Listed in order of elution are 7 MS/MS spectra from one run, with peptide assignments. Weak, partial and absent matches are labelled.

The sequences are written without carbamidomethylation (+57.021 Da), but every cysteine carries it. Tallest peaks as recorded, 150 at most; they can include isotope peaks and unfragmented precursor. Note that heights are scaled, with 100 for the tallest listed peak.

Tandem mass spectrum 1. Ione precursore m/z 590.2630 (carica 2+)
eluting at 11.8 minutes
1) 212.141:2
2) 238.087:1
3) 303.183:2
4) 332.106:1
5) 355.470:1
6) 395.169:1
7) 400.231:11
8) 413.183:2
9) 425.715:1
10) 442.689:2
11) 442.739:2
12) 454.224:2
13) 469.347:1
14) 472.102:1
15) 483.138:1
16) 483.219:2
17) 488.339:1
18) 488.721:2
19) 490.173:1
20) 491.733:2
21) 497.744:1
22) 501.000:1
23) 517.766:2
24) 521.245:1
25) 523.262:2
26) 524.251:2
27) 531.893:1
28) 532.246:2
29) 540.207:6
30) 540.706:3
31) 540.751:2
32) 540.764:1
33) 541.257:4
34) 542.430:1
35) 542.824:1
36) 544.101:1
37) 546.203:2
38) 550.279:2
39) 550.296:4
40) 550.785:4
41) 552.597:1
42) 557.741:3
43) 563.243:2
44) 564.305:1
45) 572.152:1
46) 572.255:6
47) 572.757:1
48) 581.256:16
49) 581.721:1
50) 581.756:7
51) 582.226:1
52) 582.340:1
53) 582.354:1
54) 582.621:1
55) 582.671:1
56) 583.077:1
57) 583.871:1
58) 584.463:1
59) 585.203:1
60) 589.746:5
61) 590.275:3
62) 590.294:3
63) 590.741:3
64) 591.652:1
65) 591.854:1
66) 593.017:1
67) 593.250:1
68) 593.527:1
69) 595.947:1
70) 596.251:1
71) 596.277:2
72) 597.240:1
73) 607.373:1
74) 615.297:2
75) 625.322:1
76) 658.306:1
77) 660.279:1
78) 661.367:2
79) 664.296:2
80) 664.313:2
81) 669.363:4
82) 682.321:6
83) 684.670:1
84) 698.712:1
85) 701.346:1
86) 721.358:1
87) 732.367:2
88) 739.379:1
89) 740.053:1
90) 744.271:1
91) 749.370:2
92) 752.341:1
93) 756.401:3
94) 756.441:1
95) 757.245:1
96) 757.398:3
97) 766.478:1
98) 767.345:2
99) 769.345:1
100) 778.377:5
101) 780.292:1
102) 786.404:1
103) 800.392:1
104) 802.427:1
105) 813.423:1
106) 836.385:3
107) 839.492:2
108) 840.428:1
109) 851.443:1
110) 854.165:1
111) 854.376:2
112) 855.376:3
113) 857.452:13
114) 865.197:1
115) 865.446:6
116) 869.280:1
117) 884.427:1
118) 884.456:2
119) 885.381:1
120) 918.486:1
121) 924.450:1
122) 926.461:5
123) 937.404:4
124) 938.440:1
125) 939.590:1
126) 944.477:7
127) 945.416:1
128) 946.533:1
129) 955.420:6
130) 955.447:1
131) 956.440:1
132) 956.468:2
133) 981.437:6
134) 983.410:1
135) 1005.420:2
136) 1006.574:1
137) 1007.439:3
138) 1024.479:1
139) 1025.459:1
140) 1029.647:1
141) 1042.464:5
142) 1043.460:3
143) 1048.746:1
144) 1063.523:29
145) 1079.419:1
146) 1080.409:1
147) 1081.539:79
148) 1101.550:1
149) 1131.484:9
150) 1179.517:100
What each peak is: 303.183 is y_2, 395.169 is b_4-H2O, 400.231 is y_3, 413.183 is b_4, 454.224 is b_9-H3PO4++, 581.256 is precursor-H2O++, 581.756 is precursor-H2O++ isotope, 582.340 is y_5-H3PO4, 669.363 is y_6-H3PO4, 682.321 is b_7-H3PO4, 756.401 is y_7-H3PO4, 757.398 is y_7-H3PO4 isotope, 767.345 is y_6, 780.292 is b_7, 854.376 is y_7, 857.452 is y_8-H3PO4, 937.404 is y_8-H2O, 944.477 is y_9-H3PO4, 955.420 is y_8, 1005.420 is b_9, 1042.464 is y_9, 1043.460 is y_9 isotope, 1179.517 is precursor
Ranked matches:
- HSTSSLS[Phospho]PQR (0.80)
- HSTSS[Phospho]LSPQR (0.20)

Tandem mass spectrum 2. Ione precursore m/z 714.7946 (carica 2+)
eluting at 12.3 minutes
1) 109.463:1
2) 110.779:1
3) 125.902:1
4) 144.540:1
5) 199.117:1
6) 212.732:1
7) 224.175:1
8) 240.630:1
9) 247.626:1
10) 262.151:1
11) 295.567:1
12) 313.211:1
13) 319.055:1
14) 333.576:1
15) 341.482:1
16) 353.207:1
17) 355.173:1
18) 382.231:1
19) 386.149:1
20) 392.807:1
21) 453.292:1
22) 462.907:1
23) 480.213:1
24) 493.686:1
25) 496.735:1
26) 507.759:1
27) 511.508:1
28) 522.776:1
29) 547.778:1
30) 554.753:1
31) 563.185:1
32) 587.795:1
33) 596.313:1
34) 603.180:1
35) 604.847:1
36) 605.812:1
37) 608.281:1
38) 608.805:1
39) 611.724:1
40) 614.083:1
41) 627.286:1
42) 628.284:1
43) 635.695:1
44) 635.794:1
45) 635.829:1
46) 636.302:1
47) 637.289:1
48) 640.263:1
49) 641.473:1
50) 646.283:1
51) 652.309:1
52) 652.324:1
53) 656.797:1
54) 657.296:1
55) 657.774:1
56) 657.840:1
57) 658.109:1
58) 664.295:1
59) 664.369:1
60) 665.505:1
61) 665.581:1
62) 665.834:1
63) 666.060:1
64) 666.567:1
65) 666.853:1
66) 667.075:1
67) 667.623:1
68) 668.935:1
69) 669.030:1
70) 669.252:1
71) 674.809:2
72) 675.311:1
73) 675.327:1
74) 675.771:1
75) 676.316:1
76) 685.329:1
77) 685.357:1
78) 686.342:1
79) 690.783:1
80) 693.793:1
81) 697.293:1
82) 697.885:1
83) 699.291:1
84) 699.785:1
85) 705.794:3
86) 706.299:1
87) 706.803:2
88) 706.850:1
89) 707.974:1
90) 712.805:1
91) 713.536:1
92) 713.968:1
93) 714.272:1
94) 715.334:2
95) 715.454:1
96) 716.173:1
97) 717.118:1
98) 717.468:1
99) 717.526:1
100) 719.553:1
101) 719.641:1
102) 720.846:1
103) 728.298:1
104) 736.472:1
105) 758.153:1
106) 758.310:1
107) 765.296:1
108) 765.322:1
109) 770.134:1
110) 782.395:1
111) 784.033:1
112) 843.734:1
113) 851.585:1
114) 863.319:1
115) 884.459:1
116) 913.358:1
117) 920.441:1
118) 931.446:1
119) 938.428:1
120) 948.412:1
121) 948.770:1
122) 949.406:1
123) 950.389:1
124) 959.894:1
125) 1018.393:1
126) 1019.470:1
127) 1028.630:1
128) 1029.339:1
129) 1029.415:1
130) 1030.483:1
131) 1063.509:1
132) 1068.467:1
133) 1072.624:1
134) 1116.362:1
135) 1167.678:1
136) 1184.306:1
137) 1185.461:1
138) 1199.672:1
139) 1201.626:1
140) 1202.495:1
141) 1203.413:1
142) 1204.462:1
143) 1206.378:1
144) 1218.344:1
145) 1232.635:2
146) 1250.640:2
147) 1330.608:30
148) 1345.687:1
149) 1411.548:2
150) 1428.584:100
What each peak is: 262.151 is y_2, 313.211 is b_2, 382.231 is b_3-H3PO4, 480.213 is b_3, 493.686 is b_7-H2O++, 646.283 is b_5-H3PO4, 685.329 is y_5, 705.794 is precursor-H2O++, 706.299 is precursor-H2O++ isotope, 1018.393 is y_8-H3PO4, 1116.362 is y_8, 1428.584 is precursor
Ranked matches:
- RRS[Phospho]PS[Phospho]PYYSR (0.15)
- RRS[Phospho]PSPYYS[Phospho]R (0.05)
- RRSPS[Phospho]PY[Phospho]YSR (0.05)
- RRS[Phospho]PSPY[Phospho]YSR (0.05)
- anything else (0.70)

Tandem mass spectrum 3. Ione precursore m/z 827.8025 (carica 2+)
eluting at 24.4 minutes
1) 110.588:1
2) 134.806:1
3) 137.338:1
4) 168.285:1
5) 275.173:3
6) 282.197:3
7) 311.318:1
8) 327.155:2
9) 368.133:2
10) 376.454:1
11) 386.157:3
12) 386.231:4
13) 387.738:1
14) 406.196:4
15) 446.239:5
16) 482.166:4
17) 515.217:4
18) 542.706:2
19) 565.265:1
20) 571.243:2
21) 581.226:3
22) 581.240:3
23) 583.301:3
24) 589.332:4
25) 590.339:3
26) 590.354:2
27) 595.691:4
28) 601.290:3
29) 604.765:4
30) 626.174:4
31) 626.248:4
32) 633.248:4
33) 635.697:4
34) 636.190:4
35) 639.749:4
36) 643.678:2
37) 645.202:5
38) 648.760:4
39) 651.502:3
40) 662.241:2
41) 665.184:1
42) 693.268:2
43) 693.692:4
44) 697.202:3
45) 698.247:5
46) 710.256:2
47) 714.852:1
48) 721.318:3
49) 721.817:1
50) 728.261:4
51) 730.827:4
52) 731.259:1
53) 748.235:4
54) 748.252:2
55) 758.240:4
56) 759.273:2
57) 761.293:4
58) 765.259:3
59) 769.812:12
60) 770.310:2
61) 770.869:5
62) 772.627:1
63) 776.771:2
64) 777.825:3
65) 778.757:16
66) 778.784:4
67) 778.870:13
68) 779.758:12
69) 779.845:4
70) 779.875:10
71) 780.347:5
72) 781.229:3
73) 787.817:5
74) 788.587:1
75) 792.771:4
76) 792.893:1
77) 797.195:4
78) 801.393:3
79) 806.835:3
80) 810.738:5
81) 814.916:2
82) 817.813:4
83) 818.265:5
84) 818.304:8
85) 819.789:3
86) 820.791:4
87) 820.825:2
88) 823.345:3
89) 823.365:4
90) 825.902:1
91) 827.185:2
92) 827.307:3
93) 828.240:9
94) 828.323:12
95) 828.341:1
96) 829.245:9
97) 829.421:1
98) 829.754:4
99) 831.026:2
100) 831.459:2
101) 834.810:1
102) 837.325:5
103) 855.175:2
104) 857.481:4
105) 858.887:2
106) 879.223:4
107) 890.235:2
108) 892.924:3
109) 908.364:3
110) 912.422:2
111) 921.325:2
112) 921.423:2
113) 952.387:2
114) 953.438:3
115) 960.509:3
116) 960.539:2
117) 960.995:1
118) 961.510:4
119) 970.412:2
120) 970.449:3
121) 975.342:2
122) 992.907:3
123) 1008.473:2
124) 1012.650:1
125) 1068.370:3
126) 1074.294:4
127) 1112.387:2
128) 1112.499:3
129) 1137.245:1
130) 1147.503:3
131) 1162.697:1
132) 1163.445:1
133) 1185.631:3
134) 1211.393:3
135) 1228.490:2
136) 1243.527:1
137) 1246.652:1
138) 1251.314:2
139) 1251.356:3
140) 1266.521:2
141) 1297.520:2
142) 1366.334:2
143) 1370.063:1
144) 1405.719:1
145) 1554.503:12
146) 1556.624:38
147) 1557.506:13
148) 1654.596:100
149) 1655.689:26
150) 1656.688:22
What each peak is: 446.239 is y_4, 565.265 is y_11-H3PO4++, 583.301 is y_5, 648.760 is y_12-H3PO4++, 818.265 is b_7, 837.325 is y_7, 908.364 is y_8, 1654.596 is precursor
Ranked matches:
- YPS[Phospho]FGDASS[Phospho]HPSSR (0.60)
- YPS[Phospho]FGDAS[Phospho]SHPSSR (0.20)
- Y[Phospho]PSFGDASS[Phospho]HPSSR (0.05)

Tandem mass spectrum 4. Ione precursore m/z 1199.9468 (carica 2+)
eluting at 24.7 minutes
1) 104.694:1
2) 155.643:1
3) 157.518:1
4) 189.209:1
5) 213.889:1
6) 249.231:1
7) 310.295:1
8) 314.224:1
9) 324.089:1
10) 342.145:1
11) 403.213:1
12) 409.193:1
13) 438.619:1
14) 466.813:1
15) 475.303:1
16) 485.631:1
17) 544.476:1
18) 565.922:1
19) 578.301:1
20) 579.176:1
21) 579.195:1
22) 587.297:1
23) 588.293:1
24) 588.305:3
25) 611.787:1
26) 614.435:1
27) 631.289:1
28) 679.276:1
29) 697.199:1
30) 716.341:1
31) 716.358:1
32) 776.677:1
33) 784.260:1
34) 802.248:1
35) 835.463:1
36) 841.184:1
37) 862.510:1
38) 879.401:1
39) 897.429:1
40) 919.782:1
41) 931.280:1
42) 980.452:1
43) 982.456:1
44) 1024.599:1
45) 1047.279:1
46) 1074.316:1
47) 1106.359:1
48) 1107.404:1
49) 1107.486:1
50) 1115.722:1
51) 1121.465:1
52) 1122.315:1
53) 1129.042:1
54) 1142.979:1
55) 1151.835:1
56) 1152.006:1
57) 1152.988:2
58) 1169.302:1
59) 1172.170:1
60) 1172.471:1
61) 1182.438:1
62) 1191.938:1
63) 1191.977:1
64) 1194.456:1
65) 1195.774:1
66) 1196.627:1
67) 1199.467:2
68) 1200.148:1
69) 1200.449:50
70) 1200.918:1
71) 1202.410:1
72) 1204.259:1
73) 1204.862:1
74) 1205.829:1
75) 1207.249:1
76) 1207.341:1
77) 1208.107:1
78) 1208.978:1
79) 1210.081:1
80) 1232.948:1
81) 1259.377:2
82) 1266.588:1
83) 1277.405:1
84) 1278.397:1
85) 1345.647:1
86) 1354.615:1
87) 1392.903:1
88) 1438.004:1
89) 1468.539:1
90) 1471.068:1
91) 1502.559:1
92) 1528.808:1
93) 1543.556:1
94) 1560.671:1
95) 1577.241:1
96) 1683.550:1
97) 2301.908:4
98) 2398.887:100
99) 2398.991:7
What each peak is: 403.213 is y_3, 579.176 is b_5, 587.297 is y_5, 716.341 is y_6, 879.401 is y_7, 980.452 is y_8, 1106.359 is b_12-H3PO4, 1107.486 is y_10-NH3, 1266.588 is y_12, 1683.550 is b_17, 2398.887 is precursor
Ranked matches:
- EDSCSGSDAGS[Phospho]AAGSTYEPSPMR (0.15)
- EDSCSGSDAGSAAGS[Phospho]TYEPSPMR (0.10)
- EDSCSGS[Phospho]DAGSAAGSTYEPSPMR (0.10)
- EDSCS[Phospho]GSDAGSAAGSTYEPSPMR (0.05)
- anything else (0.60)

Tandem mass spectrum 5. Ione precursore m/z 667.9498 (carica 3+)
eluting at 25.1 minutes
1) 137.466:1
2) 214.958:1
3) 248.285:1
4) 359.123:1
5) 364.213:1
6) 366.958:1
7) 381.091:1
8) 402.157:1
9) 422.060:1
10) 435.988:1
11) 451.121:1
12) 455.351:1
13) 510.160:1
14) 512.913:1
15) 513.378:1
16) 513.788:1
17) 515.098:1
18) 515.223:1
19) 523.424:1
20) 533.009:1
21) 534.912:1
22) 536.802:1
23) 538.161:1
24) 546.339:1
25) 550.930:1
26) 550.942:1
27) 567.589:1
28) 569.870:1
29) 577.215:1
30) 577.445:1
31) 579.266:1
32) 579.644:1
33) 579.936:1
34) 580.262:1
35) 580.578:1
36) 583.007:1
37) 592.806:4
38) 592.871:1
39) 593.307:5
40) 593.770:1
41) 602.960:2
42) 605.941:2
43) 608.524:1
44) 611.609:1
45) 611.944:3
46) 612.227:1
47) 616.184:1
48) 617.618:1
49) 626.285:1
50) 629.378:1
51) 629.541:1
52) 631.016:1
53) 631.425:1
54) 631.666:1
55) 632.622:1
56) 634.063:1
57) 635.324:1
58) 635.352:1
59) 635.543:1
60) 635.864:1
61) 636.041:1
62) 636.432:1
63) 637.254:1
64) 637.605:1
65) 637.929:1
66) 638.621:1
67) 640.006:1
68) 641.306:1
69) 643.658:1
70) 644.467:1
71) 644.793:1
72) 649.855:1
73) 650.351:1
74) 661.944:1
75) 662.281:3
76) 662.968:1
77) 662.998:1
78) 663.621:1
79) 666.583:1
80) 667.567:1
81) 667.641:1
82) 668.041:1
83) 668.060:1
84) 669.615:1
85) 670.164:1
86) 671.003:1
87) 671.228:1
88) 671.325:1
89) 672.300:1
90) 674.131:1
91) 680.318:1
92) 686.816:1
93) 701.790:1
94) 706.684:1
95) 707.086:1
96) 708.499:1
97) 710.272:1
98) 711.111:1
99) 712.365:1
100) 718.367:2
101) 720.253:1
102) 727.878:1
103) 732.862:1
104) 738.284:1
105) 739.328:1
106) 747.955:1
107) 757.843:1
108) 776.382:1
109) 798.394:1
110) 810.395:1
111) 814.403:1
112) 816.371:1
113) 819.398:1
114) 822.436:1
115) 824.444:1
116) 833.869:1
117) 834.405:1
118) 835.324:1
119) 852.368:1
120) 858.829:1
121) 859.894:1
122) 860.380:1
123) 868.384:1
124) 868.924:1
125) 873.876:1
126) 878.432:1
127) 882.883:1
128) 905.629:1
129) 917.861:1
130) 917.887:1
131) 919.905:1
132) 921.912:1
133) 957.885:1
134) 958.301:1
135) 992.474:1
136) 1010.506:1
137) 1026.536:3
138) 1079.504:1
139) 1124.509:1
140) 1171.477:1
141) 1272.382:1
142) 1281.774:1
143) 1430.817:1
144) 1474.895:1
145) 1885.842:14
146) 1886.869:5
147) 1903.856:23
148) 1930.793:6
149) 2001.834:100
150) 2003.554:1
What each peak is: 364.213 is y_6++, 451.121 is b_4, 510.160 is a_5, 538.161 is b_5, 592.806 is y_11++, 593.307 is y_11++ isotope, 661.944 is precursor-H2O+++, 662.281 is precursor-NH3+++, 720.253 is b_7-H3PO4, 824.444 is y_7-H2O, 833.869 is y_15++, 868.384 is y_16-H3PO4++, 958.301 is b_9-H2O, 1026.536 is y_9, 1930.793 is y_17, 2001.834 is precursor
Ranked matches:
- APS[Phospho]DSS[Phospho]LGTPSDGRPELR (0.25)
- APS[Phospho]DS[Phospho]SLGTPSDGRPELR (0.20)
- APSDS[Phospho]S[Phospho]LGTPSDGRPELR (0.10)
- anything else (0.45)

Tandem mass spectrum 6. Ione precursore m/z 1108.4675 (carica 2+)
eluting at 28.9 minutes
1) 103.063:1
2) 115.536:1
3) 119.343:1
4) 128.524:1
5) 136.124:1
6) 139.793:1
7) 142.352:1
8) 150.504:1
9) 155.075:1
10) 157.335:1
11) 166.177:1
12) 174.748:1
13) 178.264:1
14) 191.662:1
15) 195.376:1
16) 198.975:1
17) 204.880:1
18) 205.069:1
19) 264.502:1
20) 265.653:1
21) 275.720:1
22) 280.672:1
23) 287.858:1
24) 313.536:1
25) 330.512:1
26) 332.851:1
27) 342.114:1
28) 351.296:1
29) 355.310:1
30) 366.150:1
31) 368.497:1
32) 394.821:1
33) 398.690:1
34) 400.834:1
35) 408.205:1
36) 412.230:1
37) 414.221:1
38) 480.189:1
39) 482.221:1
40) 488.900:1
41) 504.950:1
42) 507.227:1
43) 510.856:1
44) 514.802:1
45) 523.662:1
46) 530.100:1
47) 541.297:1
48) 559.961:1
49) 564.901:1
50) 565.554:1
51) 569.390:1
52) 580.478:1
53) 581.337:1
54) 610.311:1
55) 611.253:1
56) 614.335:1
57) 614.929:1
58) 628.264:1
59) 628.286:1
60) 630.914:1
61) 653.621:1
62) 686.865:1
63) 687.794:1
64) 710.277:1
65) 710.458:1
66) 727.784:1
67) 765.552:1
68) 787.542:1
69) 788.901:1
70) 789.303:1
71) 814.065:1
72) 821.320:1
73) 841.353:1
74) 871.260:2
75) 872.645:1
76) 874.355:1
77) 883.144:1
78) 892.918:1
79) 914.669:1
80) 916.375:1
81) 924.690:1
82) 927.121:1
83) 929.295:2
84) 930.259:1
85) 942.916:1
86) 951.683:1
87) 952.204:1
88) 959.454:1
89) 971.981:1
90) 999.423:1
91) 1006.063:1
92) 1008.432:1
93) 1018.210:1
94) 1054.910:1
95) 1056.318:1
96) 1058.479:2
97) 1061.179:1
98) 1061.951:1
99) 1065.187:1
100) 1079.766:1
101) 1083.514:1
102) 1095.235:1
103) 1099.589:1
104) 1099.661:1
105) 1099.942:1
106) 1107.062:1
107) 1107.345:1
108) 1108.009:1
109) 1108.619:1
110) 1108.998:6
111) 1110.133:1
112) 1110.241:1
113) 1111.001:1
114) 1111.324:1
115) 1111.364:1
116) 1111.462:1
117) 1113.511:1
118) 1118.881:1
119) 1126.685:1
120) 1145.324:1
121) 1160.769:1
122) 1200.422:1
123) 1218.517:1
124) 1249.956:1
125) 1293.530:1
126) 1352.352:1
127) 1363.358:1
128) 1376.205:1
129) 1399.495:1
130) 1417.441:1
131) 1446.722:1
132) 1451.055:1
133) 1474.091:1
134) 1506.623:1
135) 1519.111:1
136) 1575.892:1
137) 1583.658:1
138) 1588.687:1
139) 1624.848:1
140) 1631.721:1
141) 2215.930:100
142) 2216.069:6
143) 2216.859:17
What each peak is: 342.114 is y_2, 628.264 is b_6, 959.454 is y_18-H3PO4++, 999.423 is y_18-H2O++, 1008.432 is y_18++, 1099.942 is precursor-NH3++, 1218.517 is y_10, 1588.687 is y_14, 2215.930 is precursor
Ranked matches:
- AEDPSQPDSAGYTALHYAS[Phospho]R (0.35)
- AEDPSQPDSAGYT[Phospho]ALHYASR (0.15)
- anything else (0.50)

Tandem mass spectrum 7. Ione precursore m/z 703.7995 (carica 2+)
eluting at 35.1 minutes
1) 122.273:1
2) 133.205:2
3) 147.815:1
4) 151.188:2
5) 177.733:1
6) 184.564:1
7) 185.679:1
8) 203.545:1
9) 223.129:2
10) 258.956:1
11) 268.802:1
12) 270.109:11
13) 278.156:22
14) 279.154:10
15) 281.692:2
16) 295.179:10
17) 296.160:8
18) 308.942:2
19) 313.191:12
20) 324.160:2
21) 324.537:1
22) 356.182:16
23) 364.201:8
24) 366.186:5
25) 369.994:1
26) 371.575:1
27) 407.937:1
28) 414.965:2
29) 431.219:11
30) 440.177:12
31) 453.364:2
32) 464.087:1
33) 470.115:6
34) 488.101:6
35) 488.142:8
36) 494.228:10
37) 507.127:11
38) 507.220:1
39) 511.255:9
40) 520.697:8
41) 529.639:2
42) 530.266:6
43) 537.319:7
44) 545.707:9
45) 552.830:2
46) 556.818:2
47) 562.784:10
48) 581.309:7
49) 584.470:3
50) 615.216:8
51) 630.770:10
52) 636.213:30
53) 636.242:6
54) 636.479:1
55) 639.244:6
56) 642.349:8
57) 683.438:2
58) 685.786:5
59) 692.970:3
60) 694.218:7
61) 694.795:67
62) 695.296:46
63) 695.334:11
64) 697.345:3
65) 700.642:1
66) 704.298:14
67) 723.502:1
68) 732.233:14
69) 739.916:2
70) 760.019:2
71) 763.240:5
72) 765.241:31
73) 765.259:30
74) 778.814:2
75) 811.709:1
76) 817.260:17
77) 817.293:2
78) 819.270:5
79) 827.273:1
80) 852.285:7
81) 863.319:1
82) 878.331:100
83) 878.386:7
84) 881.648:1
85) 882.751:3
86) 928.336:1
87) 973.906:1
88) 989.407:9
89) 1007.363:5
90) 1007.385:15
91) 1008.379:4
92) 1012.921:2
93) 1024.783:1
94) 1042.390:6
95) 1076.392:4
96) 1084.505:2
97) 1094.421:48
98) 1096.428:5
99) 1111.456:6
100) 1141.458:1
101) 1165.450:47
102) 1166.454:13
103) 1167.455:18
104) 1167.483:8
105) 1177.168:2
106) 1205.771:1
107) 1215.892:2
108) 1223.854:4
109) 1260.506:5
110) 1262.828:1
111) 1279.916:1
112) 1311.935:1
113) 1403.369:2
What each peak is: 278.156 is y_2, 295.179 is b_3-H2O, 296.160 is b_3-NH3, 313.191 is b_3, 511.255 is b_5-H2O, 630.770 is y_10-H2O++, 636.213 is y_4, 642.349 is b_6, 694.795 is precursor-H2O++, 695.296 is precursor-H2O++ isotope, 765.259 is y_5, 878.331 is y_6, 1007.385 is y_7, 1076.392 is y_8-H2O, 1094.421 is y_8, 1111.456 is b_9-H2O, 1165.450 is y_9, 1166.454 is y_9 isotope, 1167.455 is y_9 2nd isotope, 1260.506 is b_10
Ranked matches:
- QLASELEY[Phospho]DMK (0.99)

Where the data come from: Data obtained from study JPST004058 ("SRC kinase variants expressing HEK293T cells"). Taxonomy: Homo sapiens. Sample conditions: strain: HEK293T; material: cell lysate; extract: TiO2 phosphopeptide enrichment. Digestion was done with trypsin.